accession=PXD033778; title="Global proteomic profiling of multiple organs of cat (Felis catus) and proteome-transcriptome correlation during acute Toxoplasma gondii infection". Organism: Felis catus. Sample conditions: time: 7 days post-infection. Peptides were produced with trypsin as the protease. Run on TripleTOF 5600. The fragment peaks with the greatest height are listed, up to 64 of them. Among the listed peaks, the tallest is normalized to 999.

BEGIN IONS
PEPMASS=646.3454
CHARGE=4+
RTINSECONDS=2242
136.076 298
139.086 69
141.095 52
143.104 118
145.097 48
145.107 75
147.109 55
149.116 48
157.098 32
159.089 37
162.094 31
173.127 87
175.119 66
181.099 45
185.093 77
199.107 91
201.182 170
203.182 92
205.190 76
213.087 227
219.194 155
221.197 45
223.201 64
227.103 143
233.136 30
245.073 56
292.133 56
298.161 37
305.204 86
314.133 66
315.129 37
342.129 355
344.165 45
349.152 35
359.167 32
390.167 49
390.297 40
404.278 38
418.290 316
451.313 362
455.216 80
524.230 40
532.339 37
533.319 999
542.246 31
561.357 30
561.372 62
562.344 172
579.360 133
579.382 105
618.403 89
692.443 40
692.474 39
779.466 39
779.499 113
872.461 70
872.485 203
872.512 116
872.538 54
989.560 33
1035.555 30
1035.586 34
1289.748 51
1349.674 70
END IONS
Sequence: (itraq8)-IDLPEYQGEPDEISIQK(itraq8)
Estimated probability: 99%
Alternative assignments: -
Mods: an iTRAQ 8-plex tag on the N-terminus and an iTRAQ 8-plex tag on K17; Chemical formula: C101[13C]14H184N26[15N]2O38; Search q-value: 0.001; Protein: Inosine triphosphate pyrophosphatase (ITPA, A0ABI8AJ92); Order not fixed by the main ion series: L3-E5, Q7-E9, P10-I13
Labelled peaks:
136.076: imm Y
245.073: internal DE
315.129: internal QGE
342.129: internal EPD
390.297: a1
418.290: b1
451.313: y1
533.319: b2
562.344: y2-NH3
579.382: y2
618.403: a3
692.474: y3
779.499: y4
872.512: b5
1035.555: b6
1349.674: b9